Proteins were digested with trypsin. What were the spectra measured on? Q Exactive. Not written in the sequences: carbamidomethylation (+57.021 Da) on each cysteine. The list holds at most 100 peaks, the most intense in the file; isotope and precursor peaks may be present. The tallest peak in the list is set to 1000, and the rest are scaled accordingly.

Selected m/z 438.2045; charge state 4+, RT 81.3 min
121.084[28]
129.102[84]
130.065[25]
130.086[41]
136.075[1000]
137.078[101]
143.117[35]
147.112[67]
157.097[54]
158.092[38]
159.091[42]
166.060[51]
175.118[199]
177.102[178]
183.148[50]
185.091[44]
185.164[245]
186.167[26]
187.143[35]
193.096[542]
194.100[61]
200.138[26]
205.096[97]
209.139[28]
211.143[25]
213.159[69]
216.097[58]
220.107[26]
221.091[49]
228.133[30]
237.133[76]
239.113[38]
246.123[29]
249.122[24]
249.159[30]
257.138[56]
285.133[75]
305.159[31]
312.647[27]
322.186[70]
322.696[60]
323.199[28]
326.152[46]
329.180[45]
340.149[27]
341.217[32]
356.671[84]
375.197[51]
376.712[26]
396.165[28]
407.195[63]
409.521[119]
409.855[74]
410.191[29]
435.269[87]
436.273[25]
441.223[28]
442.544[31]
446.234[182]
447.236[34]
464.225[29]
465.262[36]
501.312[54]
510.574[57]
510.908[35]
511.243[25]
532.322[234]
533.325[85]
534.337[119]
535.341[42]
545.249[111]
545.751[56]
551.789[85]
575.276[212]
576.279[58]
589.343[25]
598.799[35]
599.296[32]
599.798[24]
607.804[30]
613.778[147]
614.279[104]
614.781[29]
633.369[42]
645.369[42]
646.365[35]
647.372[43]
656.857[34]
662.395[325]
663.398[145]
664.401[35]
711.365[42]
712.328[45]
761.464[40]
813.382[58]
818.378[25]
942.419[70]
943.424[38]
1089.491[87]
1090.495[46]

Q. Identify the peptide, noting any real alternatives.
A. GYGFVHFETHEAAER
Estimated confidence: secure

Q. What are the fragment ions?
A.
| m/z | ion |
|---|---|
| 136.075 | imm. Y |
| 137.078 | imm. Y isotope |
| 158.092 | y1-NH3+ |
| 175.118 | y1+ |
| 177.102 | int GF-CO |
| 193.096 | a2+ |
| 194.100 | a2+ isotope |
| 205.096 | int GF |
| 209.139 | int VH-CO |
| 221.091 | b2+ |
| 237.133 | int VH |
| 239.113 | int TH |
| 257.138 | int HF-CO |
| 285.133 | int HF |
| 356.671 | y6++ |
| 375.197 | y3+ |
| 407.195 | y7++ |
| 409.521 | y10+++ |
| 409.855 | y10+++ isotope |
| 410.191 | y10+++ 2nd isotope |
| 441.223 | int GFVH |
| 442.544 | y11+++ |
| 446.234 | y4+ |
| 447.236 | y4+ isotope |
| 510.574 | y13+++ |
| 510.908 | y13+++ isotope |
| 511.243 | y13+++ 2nd isotope |
| 545.249 | y9++ |
| 545.751 | y9++ isotope |
| 575.276 | y5+ |
| 576.279 | y5+ isotope |
| 613.778 | y10++ |
| 614.279 | y10++ isotope |
| 614.781 | y10++ 2nd isotope |
| 712.328 | y6+ |
| 813.382 | y7+ |
| 942.419 | y8+ |
| 943.424 | y8+ isotope |
| 1089.491 | y9+ |
| 1090.495 | y9+ isotope |
Probable second peptide in the scan: LVQVLFR, charge 2, m/z 437.78; its peaks: b2+ 213.159, y2+ 322.186, b3+ 341.217, y3+ 435.269, y4+ 534.337, y5+ 662.395, y6+ 761.464